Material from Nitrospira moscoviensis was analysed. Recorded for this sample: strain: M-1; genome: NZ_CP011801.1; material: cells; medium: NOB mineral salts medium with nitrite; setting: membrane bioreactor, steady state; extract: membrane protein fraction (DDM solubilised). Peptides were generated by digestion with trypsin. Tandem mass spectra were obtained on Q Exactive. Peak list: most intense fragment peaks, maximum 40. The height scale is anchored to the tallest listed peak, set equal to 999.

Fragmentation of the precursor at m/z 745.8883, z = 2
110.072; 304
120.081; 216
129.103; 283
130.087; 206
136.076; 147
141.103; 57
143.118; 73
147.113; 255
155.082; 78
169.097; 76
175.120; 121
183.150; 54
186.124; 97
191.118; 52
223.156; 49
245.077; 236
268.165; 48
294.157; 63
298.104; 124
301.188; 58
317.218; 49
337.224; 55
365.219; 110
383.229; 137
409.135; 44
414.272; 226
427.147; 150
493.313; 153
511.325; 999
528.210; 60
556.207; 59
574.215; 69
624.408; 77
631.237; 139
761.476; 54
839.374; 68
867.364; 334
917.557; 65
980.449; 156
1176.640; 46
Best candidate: [Gln->pyro-Glu]-QADEFGVHIPPGIK (prob. 99%)
Molecular formula: C69H103N17O20 | Calculated monoisotopic mass: 1489.7565 Da | Precursor mass error: +3.7 ppm | Matched intensity: 78% | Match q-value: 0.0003 | Organism: Nitrospira moscoviensis | Neutral mass: 1489.762 Da | Order not fixed by the main ion series: Q1-D3, V7-H8, G12-I13
Assigned peaks:
110.072,immonium H
120.081,immonium F
129.103,y1-H2O
130.087,y1-NH3
147.113,y1
155.082,a2
245.077,internal-DE
268.165,internal-PGI
294.157,internal-GVH
298.104,b3
317.218,y3
365.219,internal-IPPG
409.135,b4-H2O
414.272,y4
427.147,b4
511.325,y5
556.207,b5-H2O
574.215,b5
624.408,y6
631.237,b6
839.374,a8
867.364,b8
917.557,y9
980.449,b9
1176.640,y11-NH3